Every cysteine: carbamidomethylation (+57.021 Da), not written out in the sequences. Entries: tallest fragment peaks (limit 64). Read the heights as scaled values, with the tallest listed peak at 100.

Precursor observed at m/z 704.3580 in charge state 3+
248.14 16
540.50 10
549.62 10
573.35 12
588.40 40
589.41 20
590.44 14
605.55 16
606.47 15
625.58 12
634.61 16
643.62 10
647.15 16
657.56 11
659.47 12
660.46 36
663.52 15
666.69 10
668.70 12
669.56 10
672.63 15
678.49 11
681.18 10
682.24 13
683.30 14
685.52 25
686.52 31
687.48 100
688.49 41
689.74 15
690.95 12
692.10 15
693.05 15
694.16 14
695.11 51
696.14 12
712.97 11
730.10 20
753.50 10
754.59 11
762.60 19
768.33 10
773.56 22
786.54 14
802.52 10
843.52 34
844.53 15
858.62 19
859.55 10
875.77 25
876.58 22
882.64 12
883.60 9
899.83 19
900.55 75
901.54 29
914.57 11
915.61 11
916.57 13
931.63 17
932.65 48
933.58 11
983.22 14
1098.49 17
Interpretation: GPM(+31.99)SSLYGSDALGGVVNIITK
Reliability: 80%
Measured neutral mass: 2110.052 Da
Marked peaks: y2 = 248.14; y5 = 588.40; y5 M+1 = 589.41; b14++ or y14-H2O++ = 663.52; y14++ = 672.63; y6 = 687.48; y6 M+1 = 688.49; b15++ = 712.97; b16++ = 762.60; b7 = 768.33; y7 = 786.54; y8 = 843.52; y8 M+1 = 844.53; y9 = 900.55; y9 M+1 = 901.54; b19++ = 932.65; b20++ = 983.22; b11 = 1098.49

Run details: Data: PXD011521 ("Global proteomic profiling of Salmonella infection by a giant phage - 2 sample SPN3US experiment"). The protease here was trypsin. What were the spectra measured on? LTQ Orbitrap Velos. Fragment tolerance: 0.5 m/z.